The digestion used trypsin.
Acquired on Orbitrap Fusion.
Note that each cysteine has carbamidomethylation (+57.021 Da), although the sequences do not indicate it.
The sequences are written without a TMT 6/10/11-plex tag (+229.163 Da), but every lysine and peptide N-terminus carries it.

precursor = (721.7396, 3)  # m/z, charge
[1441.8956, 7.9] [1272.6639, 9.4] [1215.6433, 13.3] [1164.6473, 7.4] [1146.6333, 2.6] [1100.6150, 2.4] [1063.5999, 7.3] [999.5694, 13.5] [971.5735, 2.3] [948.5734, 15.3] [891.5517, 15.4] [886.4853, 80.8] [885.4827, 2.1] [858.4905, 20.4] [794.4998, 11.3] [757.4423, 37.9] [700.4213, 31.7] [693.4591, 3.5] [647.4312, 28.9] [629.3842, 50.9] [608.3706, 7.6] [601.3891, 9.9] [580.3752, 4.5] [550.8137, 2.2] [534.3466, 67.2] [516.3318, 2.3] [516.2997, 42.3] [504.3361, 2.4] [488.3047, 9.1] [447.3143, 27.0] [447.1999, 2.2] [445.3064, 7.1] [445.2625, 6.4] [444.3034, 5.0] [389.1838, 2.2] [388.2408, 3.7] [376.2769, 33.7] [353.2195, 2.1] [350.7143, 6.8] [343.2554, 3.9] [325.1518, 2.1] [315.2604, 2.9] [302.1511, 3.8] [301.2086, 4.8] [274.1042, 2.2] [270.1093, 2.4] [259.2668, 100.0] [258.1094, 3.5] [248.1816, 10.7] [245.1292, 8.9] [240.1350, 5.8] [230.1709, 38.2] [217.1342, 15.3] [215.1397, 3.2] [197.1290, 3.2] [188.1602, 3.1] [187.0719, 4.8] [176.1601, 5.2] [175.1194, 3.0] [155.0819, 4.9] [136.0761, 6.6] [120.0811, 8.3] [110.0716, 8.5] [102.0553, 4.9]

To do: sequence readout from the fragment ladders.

A precursor at m/z 721.7396 with charge 3+ means a neutral mass of 2162.197 Da.

y series | from C-terminus | start H2O + H+ (19.018):
y1 376.2769: +357.2591 = K(+229.16)
y2 447.3143: +71.0374 = A
y3 534.3466: +87.0323 = S
y4 647.4312: +113.0846 = L/I
y5 794.4998: +147.0686 = F
y6 891.5517: +97.0519 = P
y7 948.5734: +57.0217 = G
y8 1063.5999: +115.0265 = D
y9 1164.6473: +101.0474 = T
From the end of the y ladder to the whole peptide (MH+): 998.56 = a stretch of undetermined residues

b-ion ladder, read starting at the N-terminus, from a single proton (1.007):
b1 301.2086: +300.2013 = A with the terminal +229.16
b2 388.2408: +87.0322 = S
b3 445.2625: +57.0217 = G
b4 516.2997: +71.0372 = A
b5 629.3842: +113.0845 = L/I
b6 700.4213: +71.0371 = A
b7 757.4423: +57.0210 = G
b8 886.4853: +129.0430 = E
b9 999.5694: +113.0841 = L/I
b10 1100.6150: +101.0456 = T
b11 1215.6433: +115.0283 = D
b12 1272.6639: +57.0206 = G

The peptide that matches is ASGAIAGEITDGPFLSAK, with a calculated mass of 2162.199 Da. These steps cannot tell L from I.

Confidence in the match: 99%
Annotated peaks: 102.0553 imm(E); 120.0811 imm(F); 155.0819 int(GP); 187.0719 int(GE); 197.1290 int(IT-H2O); 215.1397 int(IT); 217.1342 int(PF-CO); 230.1709 whole tag; 245.1292 int(PF); 258.1094 int(AGE); 270.1093 int(DGP); 274.1042 int(TDG); 301.2086 b(1); 302.1511 int(GPF); 376.2769 y(1); 388.2408 b(2); 445.2625 b(3); 447.3143 y(2); 488.3047 a(4); 516.2997 b(4); 516.3318 y(3)-H2O; 534.3466 y(3); 601.3891 a(5); 629.3842 b(5); 647.4312 y(4); 700.4213 b(6); 757.4423 b(7); 794.4998 y(5); 858.4905 a(8); 886.4853 b(8); 891.5517 y(6); 948.5734 y(7); 971.5735 a(9); 999.5694 b(9); 1063.5999 y(8); 1100.6150 b(10); 1146.6333 y(9)-H2O; 1164.6473 y(9); 1215.6433 b(11); 1272.6639 b(12)